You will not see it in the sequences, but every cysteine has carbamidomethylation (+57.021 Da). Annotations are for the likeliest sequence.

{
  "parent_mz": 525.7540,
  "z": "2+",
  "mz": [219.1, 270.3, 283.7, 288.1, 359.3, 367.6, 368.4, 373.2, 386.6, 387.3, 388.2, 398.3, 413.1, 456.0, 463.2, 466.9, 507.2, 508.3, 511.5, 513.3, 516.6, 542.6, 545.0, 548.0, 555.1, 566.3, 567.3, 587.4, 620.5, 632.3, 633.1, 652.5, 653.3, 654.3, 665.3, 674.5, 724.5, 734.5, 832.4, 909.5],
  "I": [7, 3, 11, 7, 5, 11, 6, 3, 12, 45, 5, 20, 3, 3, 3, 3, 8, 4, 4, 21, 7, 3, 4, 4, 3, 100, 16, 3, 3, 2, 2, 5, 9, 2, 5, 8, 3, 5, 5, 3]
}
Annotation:
ion	m/z
y4+	398.3
y6+	566.3
y6++	283.7
y7+	665.3
y8+	832.4
b2+	219.1
b6+	653.3
y8-H3PO4+	734.5
y8-H3PO4++	367.6
b3-H3PO4+	288.1
b4-H3PO4+	387.3
b7-H3PO4+	652.5
b4-H3PO4+ M+1	388.2
y6+ M+1	567.3
b6+ M+1	654.3
Interpretation: FAS[Phospho]VPAPPGK (secure, 99%)
PTMs: phosphorylation on S3 | Elemental formula: C46H72N11O15P | Calculated monoisotopic mass: 1049.4947 Da | Share of listed intensity explained: 67% | Bonds covered: 4 of 9 | Order taken from the database: F1-A2, P5-A6, P7-K10

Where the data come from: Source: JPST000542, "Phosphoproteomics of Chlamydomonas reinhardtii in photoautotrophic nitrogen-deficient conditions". The sample: organism: Chlamydomonas reinhardtii; material: cells; medium: photoautotrophic, nitrogen-deficient, air with 5% CO2. Cleavage enzyme: trypsin. Acquired on LTQ Orbitrap. Fragments were measured at unit resolution, so match them within 0.5 m/z.